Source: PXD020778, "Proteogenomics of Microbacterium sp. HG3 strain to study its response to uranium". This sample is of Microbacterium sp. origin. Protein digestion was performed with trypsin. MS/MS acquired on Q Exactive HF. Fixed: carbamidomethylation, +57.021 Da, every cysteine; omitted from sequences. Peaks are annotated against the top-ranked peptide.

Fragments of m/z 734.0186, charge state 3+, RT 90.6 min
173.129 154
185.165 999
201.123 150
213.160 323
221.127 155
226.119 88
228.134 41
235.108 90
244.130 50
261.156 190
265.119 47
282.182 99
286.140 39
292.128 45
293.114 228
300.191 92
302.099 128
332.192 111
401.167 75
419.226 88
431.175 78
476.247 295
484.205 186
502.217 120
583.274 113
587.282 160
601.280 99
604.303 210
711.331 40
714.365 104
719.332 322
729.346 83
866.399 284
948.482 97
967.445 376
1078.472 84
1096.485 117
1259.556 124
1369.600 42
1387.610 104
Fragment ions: {"261.156": "y2 +NK", "332.192": "y3 +A", "419.226": "y4 +S", "476.247": "y5 +G", "604.303": "y6 +Q", "719.332": "y7 +D", "866.399": "y8 +F", "967.445": "y9 +T", "1096.485": "y10 +E", "1259.556": "y11 +Y", "1387.610": "y13 +GA", "213.160": "b2 +VI", "300.191": "b3 +S", "714.365": "b7", "244.130": "y2-NH3", "587.282": "y6-NH3", "1078.472": "y10-H2O", "1369.600": "y13-H2O", "282.182": "b3-H2O", "185.165": "a2", "173.129": "int(IS-CO)", "201.123": "int(IS)", "228.134": "int(AVG)", "235.108": "int(AY)", "265.119": "int(YE-CO)", "286.140": "int(DAV)", "292.128": "int(GAY)", "293.114": "int(YE)", "302.099": "int(DDA)", "401.167": "int(DDAV)", "431.175": "int(SLDD)"}
Candidates, best first:
1) VISLDDAVGAYETFDQGSANK: 0.99
Modified residues: none; Molecular formula: C95H146N24O36; Calculated mass: 2199.0332 Da; Mass error: +0.4 ppm; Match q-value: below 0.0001; Observed mass: 2199.034 Da; Stretches of unproven order: V1-I2, L4-A7, G9-A10, N20-K21